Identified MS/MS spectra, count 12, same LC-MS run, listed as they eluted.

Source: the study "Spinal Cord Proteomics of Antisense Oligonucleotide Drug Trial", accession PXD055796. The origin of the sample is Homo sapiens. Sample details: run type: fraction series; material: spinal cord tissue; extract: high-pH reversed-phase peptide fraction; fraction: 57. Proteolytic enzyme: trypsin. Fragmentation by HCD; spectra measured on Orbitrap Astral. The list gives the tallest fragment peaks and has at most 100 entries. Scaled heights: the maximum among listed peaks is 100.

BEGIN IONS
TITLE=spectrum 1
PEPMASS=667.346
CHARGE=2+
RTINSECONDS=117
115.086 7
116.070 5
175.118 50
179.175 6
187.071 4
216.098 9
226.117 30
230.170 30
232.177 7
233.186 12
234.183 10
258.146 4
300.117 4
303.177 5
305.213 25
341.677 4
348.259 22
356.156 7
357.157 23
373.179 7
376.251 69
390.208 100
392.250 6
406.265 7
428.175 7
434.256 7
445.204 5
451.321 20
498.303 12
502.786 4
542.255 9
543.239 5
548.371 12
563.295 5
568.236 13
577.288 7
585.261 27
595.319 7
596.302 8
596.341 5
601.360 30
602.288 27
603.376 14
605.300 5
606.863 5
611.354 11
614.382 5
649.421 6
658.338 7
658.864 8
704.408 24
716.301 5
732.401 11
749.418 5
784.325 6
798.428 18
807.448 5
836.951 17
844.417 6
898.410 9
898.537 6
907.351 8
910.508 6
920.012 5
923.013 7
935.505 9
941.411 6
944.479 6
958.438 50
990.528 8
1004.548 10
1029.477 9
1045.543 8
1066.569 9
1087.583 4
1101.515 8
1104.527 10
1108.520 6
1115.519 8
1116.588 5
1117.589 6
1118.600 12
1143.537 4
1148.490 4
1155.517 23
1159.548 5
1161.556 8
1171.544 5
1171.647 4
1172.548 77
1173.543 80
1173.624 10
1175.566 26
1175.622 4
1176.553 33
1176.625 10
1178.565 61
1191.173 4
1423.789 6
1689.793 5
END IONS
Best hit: (+304.21)-APQMPDSQR, probability 0.99
Backbone bonds with an ion: 6 of 8; Source protein: Synaptopodin-2 (SYNPO2, Q9UMS6); Residues: 167-175
What each peak is: [(175.118, "y1"), (300.117, "internal PDS"), (303.177, "y2"), (305.213, "tag ion"), (348.259, "a1"), (357.157, "internal PQM"), (373.179, "y3-NH3"), (376.251, "b1"), (390.208, "y3"), (428.175, "internal PDSQ"), (585.261, "y5-NH3"), (601.360, "b3"), (602.288, "y5"), (658.338, "precursor-H2O^2"), (704.408, "a4"), (716.301, "y6-NH3"), (732.401, "b4"), (941.411, "y8-NH3"), (944.479, "b6"), (958.438, "y8")]

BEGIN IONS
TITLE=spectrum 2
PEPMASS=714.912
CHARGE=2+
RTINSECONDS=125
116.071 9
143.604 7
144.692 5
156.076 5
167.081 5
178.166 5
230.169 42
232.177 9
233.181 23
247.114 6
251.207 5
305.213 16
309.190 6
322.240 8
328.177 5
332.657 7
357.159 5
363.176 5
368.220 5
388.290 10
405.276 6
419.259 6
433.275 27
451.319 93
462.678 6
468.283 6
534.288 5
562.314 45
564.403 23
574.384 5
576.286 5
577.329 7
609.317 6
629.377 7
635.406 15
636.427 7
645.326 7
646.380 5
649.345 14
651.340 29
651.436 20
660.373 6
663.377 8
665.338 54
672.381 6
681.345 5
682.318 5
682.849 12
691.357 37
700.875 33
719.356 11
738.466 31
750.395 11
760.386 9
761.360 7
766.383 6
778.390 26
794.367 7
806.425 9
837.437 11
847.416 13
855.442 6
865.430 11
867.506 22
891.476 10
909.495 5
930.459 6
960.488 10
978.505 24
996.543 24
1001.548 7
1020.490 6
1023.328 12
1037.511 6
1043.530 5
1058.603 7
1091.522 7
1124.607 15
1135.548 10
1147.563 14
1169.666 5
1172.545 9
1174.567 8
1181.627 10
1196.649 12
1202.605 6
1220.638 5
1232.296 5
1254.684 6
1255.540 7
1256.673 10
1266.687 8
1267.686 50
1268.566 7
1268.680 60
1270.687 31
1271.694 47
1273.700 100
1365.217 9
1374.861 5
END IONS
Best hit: (+304.21)-QEESSLK(+304.21), probability 0.99
Backbone bonds with an ion: 6 of 6; Source protein: Serine/threonine-protein kinase WNK1 (WNK1, Q9H4A3); Residues: 584-590
What each peak is: [(305.213, "tag ion"), (405.276, "a1"), (433.275, "b1"), (451.319, "y1"), (562.314, "b2"), (564.403, "y2"), (651.436, "y3"), (691.357, "b3"), (738.466, "y4"), (750.395, "a4"), (760.386, "b4-H2O"), (761.360, "b4-NH3"), (778.390, "b4"), (847.416, "b5-H2O"), (867.506, "y5"), (960.488, "b6-H2O"), (978.505, "b6"), (996.543, "y6")]

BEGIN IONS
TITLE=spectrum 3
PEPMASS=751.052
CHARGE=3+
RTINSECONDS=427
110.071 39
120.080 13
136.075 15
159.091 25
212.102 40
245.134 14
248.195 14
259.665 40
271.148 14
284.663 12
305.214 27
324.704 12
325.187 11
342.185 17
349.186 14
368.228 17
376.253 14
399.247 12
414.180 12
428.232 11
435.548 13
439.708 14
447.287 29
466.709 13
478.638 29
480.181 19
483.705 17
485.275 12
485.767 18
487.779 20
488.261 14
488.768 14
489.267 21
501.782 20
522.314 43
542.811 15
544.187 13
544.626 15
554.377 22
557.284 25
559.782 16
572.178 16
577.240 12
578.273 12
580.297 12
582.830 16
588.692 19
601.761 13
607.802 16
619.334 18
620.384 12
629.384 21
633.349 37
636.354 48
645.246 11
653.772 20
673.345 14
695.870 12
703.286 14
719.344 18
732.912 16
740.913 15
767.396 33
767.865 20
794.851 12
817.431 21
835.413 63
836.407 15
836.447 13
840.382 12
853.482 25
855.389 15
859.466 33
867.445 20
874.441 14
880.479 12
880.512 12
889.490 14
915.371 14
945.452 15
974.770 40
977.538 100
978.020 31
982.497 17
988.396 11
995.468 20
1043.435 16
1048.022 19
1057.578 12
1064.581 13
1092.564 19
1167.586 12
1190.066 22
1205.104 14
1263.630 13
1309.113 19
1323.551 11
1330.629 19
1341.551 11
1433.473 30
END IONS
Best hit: (+304.21)-AAADSDPNLDPLMNPHIR, probability 0.99
Backbone bonds with an ion: 11 of 17; Source protein: Zinc finger protein-like 1 (ZFPL1, O95159); Residues: 289-306
What each peak is: [(110.071, "immonium H"), (305.214, "tag ion"), (325.187, "internal PNL"), (342.185, "internal PLM"), (376.253, "b1"), (447.287, "b2"), (489.267, "y8^2"), (522.314, "y4"), (619.334, "y5-NH3"), (633.349, "b4"), (636.354, "y5"), (767.396, "y6"), (835.413, "b6"), (880.479, "y7"), (977.538, "y8"), (982.497, "b16^2"), (1092.564, "y9")]

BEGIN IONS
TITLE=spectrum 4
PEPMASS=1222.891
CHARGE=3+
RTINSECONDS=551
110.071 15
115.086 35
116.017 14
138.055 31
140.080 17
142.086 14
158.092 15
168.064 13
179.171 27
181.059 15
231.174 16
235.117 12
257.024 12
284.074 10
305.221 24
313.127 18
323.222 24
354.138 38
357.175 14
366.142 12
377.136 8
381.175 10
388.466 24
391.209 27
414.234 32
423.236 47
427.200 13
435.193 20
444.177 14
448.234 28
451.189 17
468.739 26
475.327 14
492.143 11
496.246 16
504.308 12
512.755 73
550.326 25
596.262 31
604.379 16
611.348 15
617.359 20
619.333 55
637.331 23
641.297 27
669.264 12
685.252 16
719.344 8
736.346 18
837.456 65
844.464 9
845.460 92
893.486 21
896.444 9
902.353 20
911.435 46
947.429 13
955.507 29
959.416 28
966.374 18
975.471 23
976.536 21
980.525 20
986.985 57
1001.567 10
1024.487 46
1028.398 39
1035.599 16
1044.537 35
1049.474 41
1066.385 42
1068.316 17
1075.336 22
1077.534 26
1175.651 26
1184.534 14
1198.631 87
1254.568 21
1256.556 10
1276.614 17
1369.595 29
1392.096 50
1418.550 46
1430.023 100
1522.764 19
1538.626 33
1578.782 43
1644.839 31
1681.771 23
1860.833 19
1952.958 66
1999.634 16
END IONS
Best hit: (+304.21)-AQDEFEC(+57.02)ANGEC(+57.02)INFSLTC(+57.02)DGVPHC(+57.02)K(+304.21), probability 0.90
Backbone bonds with an ion: 7 of 25; Source protein: Prolow-density lipoprotein receptor-related protein 1 (LRP1, Q07954); Residues: 2526-2551
What each peak is: [(110.071, "immonium H"), (423.236, "y4^2"), (504.308, "b2"), (611.348, "y2"), (619.333, "b3"), (845.460, "y4"), (911.435, "y13-NH3^2"), (1024.487, "b6"), (1276.614, "y8"), (1369.595, "b9"), (1538.626, "b11-NH3")]

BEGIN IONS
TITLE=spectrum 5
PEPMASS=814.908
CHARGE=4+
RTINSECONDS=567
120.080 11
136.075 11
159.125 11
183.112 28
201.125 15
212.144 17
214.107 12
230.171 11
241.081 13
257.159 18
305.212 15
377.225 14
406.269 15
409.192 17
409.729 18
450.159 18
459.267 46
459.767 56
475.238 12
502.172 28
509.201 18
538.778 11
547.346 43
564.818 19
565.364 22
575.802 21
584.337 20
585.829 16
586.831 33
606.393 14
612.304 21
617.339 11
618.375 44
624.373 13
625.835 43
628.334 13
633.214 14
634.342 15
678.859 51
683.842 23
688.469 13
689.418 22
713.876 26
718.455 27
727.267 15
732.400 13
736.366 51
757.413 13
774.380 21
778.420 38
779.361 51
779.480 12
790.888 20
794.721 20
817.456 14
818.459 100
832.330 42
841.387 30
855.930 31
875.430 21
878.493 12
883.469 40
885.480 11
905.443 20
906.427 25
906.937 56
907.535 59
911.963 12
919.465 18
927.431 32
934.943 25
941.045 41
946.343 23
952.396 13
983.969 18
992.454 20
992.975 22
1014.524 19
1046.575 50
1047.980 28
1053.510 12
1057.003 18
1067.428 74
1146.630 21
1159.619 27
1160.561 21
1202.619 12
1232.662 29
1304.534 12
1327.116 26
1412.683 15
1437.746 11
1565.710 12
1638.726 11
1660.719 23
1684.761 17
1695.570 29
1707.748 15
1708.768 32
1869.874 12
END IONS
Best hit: (+304.21)-ELAAEVEVQDGPNEDGEMFMRPGK(+304.21), probability 0.90
Backbone bonds with an ion: 11 of 23; Source protein: Cytochrome c1, heme protein, mitochondrial (CYC1, P08574); Residues: 147-170
What each peak is: [(120.080, "immonium F"), (305.212, "tag ion"), (406.269, "a1"), (547.346, "b2"), (585.829, "y7^2"), (618.375, "b3"), (678.859, "y9^2"), (689.418, "b4"), (736.366, "y10^2"), (818.459, "b5"), (906.427, "y13^2"), (934.943, "y14^2"), (983.969, "y15-NH3^2"), (992.454, "y15^2"), (1046.575, "b7"), (1047.980, "y16-NH3^2")]

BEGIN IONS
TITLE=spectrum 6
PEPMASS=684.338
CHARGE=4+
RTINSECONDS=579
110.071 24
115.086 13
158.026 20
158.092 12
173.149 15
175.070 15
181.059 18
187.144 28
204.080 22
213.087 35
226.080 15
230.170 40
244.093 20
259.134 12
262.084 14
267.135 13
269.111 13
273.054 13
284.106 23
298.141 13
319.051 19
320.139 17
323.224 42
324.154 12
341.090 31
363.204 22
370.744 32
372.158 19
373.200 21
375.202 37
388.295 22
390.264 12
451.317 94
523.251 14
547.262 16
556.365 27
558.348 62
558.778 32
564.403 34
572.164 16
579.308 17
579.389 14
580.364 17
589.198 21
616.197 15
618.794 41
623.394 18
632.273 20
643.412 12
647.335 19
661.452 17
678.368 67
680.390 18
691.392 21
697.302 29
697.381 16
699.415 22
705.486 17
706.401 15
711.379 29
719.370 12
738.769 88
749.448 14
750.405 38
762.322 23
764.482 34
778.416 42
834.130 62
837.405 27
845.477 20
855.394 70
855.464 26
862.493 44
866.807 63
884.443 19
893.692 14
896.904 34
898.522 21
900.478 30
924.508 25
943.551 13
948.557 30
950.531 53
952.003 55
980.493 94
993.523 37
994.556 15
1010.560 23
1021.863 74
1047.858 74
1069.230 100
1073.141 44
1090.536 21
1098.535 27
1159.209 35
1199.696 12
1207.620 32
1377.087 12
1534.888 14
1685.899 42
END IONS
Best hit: (+304.21)-VEESLMNC(+57.02)AQNETC(+57.02)EALK(+304.21), probability 0.90
Backbone bonds with an ion: 6 of 17; Source protein: Nesprin-1 (SYNE1, Q8NF91); Residues: 2323-2340
What each peak is: [(451.317, "y1"), (564.403, "y2"), (764.482, "y4"), (862.493, "b5"), (924.508, "y5"), (993.523, "b6"), (1090.536, "b7-NH3")]

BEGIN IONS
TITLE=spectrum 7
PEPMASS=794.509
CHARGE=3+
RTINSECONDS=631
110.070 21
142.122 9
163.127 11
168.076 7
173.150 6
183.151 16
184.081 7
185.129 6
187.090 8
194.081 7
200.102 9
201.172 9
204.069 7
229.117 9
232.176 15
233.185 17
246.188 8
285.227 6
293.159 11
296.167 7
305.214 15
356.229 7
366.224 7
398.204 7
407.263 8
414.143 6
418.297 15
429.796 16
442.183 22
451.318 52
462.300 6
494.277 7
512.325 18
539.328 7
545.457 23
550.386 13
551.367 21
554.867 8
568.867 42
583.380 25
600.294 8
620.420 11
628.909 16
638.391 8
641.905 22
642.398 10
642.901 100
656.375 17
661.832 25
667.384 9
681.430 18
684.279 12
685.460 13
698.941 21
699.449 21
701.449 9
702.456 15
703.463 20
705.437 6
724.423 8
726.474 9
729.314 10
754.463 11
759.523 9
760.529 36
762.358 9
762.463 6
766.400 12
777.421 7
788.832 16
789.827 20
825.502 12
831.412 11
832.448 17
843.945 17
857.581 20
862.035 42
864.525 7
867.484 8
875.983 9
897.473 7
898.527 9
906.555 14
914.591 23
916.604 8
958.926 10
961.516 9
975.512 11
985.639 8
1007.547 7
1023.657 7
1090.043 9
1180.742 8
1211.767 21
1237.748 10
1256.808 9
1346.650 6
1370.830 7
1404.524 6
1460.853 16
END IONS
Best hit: (+304.21)-K(+304.21)QGTIFLAGPPLVK(+304.21), probability 0.99
Backbone bonds with an ion: 9 of 13; Source protein: Methylcrotonoyl-CoA carboxylase beta chain, mitochondrial (MCCC2, Q9HCC0); Residues: 235-248
What each peak is: [(305.214, "tag ion"), (407.263, "internal PPLV"), (451.318, "y1"), (512.325, "b4^2"), (550.386, "y2"), (568.867, "b5^2"), (642.398, "b6^2"), (698.941, "b7^2"), (699.449, "b7^2 13C"), (754.463, "b9-NH3^2"), (760.529, "y4"), (788.832, "precursor-NH3^3"), (857.581, "y5"), (914.591, "y6"), (985.639, "y7"), (1023.657, "b4")]

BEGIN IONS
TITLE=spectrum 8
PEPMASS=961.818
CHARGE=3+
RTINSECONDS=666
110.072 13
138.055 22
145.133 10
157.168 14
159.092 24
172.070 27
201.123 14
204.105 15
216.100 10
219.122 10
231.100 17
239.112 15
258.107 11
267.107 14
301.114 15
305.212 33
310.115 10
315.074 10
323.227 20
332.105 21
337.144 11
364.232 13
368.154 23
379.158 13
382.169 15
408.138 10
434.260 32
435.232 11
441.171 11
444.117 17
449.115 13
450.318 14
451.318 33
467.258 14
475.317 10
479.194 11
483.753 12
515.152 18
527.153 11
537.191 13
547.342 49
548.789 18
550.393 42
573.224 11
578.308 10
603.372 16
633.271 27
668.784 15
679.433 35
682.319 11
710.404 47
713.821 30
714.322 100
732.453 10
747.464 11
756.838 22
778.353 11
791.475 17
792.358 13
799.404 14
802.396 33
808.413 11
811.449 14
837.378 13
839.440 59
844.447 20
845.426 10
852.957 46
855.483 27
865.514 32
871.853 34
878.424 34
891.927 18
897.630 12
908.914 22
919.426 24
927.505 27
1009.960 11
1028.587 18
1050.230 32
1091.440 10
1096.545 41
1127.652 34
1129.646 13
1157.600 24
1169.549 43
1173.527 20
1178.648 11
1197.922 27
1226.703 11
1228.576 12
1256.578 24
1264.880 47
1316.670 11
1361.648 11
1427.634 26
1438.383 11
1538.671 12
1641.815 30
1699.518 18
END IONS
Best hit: (+304.21)-ELYEQEC(+57.02)NGETVVYWEVK(+304.21), probability 0.99
Backbone bonds with an ion: 14 of 17; Source protein: Phosphatidylcholine transfer protein (PCTP, Q9UKL6); Residues: 87-104
What each peak is: [(159.092, "immonium W"), (301.114, "internal NGE"), (305.212, "tag ion"), (332.105, "internal C(+57.02)NG"), (434.260, "b1"), (451.318, "y1"), (479.194, "internal YWE"), (547.342, "b2"), (550.393, "y2"), (679.433, "y3"), (710.404, "b3"), (811.449, "a4"), (839.440, "b4"), (865.514, "y4"), (1028.587, "y5"), (1096.545, "b6"), (1127.652, "y6"), (1226.703, "y7"), (1256.578, "b7"), (1427.634, "b9"), (1538.671, "b10-H2O")]

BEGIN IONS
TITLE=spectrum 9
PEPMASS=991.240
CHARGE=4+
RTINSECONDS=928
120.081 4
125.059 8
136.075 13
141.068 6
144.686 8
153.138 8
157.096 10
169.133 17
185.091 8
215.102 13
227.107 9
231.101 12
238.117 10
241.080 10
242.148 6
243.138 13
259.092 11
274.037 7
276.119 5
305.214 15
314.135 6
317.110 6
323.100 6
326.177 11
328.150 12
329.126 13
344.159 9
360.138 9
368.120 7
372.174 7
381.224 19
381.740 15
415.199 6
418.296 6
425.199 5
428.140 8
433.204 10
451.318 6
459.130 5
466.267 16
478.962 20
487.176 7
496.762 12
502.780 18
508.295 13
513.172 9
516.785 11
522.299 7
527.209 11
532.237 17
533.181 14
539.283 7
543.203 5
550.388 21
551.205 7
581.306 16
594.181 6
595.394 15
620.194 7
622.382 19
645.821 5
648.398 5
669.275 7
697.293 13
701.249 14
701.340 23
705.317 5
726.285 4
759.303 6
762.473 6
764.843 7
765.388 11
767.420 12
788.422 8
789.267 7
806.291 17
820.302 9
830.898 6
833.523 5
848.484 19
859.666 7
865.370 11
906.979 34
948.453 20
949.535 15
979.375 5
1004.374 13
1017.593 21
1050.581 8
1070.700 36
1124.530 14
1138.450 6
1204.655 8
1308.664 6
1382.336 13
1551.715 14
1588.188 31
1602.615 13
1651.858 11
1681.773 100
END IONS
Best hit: (+304.21)-IGFPETTEEELEEIASENSDC(+57.02)IFPSAPDVK(+304.21), probability 0.90
Backbone bonds with an ion: 10 of 29; Source protein: Serine-threonine kinase receptor-associated protein (STRAP, Q9Y3F4); Residues: 320-349
What each peak is: [(120.081, "immonium F"), (305.214, "tag ion"), (381.740, "y4^2"), (418.296, "b1"), (451.318, "y1"), (550.388, "y2"), (622.382, "b3"), (648.398, "y3-NH3"), (762.473, "y4"), (848.484, "b5"), (949.535, "b6"), (1017.593, "y7"), (1050.581, "b7"), (1308.664, "b9")]

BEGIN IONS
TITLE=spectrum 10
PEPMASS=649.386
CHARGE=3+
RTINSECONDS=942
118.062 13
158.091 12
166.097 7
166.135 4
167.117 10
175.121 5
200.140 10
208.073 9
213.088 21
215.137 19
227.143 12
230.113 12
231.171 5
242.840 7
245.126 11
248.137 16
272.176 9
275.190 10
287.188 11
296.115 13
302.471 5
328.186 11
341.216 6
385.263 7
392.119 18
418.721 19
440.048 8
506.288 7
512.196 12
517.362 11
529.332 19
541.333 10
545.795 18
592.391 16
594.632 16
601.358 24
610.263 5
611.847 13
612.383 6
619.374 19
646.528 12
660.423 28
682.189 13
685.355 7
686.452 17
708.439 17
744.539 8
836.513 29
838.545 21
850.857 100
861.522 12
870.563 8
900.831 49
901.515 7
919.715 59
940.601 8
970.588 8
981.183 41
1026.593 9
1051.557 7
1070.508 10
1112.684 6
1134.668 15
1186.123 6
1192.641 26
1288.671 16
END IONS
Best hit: (+304.21)-NSLIQM(+15.99)TILNLLPR, probability 0.90
Backbone bonds with an ion: 7 of 13; Source protein: Serine/threonine-protein kinase mTOR (MTOR, P42345); Residues: 385-398
What each peak is: [(158.091, "y1-NH3"), (175.121, "y1"), (272.176, "y2"), (385.263, "y3"), (506.288, "b2"), (601.358, "b3-H2O"), (612.383, "y5"), (619.374, "b3"), (708.439, "y6-NH3"), (838.545, "y7")]

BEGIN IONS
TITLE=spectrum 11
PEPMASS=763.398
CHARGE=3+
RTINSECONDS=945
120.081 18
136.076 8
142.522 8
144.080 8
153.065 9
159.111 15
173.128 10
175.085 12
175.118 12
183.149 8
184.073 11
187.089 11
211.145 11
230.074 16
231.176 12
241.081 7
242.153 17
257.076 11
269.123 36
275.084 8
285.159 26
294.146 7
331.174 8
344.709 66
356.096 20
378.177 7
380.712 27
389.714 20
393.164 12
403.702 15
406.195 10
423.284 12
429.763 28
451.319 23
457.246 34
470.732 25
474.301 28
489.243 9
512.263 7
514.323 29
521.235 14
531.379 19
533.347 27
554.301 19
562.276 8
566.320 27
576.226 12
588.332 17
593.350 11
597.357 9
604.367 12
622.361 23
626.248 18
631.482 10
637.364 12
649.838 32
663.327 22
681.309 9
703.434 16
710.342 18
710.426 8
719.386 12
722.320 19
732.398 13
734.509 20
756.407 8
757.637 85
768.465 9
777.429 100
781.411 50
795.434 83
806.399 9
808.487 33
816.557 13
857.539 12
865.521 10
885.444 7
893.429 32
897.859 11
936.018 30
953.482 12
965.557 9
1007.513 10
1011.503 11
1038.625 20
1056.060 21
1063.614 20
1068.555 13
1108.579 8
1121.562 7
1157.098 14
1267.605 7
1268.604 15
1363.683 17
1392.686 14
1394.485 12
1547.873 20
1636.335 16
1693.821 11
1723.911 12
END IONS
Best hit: (+304.21)-FNAASILC(+57.02)TLSPFNC(+57.02)IR, probability 0.99
Backbone bonds with an ion: 8 of 16; Source protein: Sodium channel protein type 7 subunit alpha (SCN7A, Q01118); Residues: 92-108
What each peak is: [(120.081, "immonium F"), (175.118, "y1"), (403.702, "y6^2"), (562.276, "y4"), (566.320, "b2"), (637.364, "b3"), (777.429, "b5-H2O"), (795.434, "b5"), (806.399, "y6"), (893.429, "y7"), (1267.605, "y10")]

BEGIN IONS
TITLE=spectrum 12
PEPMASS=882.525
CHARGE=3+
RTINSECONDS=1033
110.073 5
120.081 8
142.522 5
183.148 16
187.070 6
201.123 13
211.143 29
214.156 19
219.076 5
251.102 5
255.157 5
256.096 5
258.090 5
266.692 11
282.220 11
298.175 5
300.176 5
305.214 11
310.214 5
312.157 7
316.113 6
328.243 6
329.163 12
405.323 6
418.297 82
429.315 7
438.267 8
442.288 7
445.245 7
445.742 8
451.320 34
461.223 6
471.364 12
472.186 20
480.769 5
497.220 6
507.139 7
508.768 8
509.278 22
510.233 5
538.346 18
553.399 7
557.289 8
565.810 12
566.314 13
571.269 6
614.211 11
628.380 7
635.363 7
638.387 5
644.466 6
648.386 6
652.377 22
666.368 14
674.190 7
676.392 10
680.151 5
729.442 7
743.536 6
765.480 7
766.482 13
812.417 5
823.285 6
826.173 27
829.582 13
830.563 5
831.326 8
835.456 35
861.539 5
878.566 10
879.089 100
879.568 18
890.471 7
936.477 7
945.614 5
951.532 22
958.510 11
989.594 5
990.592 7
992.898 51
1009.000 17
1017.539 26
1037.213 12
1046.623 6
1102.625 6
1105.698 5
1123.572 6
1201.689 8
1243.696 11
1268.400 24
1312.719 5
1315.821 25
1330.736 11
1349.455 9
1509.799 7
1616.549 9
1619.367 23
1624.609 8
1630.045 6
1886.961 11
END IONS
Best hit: (+304.21)-IPC(+57.02)VDAGLISPLVQLLNSK(+304.21), probability 0.99
Backbone bonds with an ion: 9 of 18; Source protein: Rap1 GTPase-GDP dissociation stimulator 1 (RAP1GDS1, P52306); Residues: 83-101
What each peak is: [(298.175, "internal ISP"), (305.214, "tag ion"), (310.214, "internal PLV"), (418.297, "b1"), (451.320, "y1"), (472.186, "internal PC(+57.02)VD"), (538.346, "y2"), (635.363, "y3-NH3"), (765.480, "y4"), (861.539, "y5-NH3"), (878.566, "y5"), (989.594, "y6-NH3"), (1017.539, "b7"), (1105.698, "y7"), (1243.696, "b9"), (1312.719, "b10-H2O"), (1315.821, "y9"), (1330.736, "b10")]